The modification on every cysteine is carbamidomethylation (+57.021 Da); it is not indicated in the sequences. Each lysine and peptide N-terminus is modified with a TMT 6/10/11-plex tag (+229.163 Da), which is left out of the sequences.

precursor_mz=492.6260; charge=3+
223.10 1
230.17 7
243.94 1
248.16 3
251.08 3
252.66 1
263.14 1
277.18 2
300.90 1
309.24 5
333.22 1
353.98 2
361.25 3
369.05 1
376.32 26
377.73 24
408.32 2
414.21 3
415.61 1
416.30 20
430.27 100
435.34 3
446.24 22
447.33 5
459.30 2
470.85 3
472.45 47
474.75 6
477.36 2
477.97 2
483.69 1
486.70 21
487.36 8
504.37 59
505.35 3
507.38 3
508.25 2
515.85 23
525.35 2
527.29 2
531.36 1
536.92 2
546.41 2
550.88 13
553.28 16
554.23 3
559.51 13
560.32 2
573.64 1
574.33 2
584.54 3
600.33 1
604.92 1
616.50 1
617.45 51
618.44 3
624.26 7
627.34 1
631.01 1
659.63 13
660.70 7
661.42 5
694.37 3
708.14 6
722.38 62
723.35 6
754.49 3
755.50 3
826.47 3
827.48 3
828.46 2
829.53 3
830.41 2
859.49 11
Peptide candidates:
  TDLYHLQK: near certain
Matched intensity: 64%
Cleavages seen: 6 of 7
Protein's organism: Homo sapiens
Precursor neutral mass: 1474.856 Da
Ion assignments:
y3++	309.24
y1	376.32
y4++	377.73
b5++	430.27
b2	446.24
b2 iso1	447.33
y5++	459.30
y2	504.37
y2 iso1	505.35
y6++	515.85
b7++	550.88
b3	559.51
b3 iso1	560.32
y3	617.45
y3 iso1	618.44
b4	722.38
b4 iso1	723.35
y4	754.49
b5	859.49

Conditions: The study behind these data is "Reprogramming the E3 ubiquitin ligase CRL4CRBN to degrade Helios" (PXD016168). organism=Homo sapiens. The sample: run type: fraction series; strain: Jurkat; material: cells; health: T-cell acute lymphoblastic leukemia cell line; time: 4 hours; tmt channels: vehicle (DMSO) x3, ALV1 1 µM, ALV2 1 µM; fraction: 7. Protein digestion was performed with trypsin. The peptide ions were fragmented by CID; the mass spectrometer was Orbitrap Fusion Lumos. Low-resolution MS/MS; allow 0.5 m/z on fragment masses.